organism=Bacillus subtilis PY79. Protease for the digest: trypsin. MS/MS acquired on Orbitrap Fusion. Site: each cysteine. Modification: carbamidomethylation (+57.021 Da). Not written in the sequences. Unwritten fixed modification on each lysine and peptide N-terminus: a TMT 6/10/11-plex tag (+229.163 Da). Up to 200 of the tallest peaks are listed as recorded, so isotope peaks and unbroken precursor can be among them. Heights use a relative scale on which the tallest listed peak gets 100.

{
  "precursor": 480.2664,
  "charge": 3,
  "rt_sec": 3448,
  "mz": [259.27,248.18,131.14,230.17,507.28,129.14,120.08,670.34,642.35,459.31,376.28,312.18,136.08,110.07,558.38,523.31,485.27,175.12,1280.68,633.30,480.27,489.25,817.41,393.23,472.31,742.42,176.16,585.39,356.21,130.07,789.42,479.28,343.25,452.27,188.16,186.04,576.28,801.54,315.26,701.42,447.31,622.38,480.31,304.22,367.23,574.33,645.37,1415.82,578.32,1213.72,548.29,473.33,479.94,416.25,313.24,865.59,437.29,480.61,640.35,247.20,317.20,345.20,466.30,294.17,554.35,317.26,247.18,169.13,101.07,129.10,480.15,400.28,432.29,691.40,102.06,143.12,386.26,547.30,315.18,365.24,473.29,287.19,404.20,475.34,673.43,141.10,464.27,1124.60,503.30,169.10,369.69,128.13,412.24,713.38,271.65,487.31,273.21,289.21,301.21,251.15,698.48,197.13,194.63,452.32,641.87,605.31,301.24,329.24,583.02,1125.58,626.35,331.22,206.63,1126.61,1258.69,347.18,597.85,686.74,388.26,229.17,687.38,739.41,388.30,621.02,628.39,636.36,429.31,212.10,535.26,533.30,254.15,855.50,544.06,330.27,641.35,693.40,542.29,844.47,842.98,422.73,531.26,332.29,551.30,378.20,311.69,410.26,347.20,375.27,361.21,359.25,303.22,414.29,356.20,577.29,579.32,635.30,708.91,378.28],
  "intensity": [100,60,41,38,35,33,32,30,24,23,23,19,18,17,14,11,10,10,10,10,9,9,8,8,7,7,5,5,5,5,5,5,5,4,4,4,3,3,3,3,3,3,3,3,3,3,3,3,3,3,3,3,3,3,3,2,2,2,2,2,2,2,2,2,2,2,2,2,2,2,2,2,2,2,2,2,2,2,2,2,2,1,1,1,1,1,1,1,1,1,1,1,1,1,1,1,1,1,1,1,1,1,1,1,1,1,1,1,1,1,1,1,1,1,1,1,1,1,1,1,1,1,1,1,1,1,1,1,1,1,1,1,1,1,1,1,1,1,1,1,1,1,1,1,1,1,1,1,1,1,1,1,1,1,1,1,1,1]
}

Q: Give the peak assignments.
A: 120.08 = Imm-F | 128.13 = reporter | 129.14 = reporter | 131.14 = reporter | 136.08 = Imm-Y | 230.17 = cleaved tag | 311.69 = y3^2 | 359.25 = y1-NH3 | 365.24 = a1 | 376.28 = y1 | 393.23 = b1 | 459.31 = y2-CH4SO | 507.28 = b2 | 523.31 = y2 | 558.38 = y3-CH4SO | 622.38 = y3 | 642.35 = a3 | 670.34 = b3 | 789.42 = a4 | 817.41 = b4

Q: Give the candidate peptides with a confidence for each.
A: YNYFVM(+15.99)K
Conf.: 0.99
Not ruled out: none close

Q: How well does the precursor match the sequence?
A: From the calculated m/z, 480.2650, an error of +2.9 ppm follows.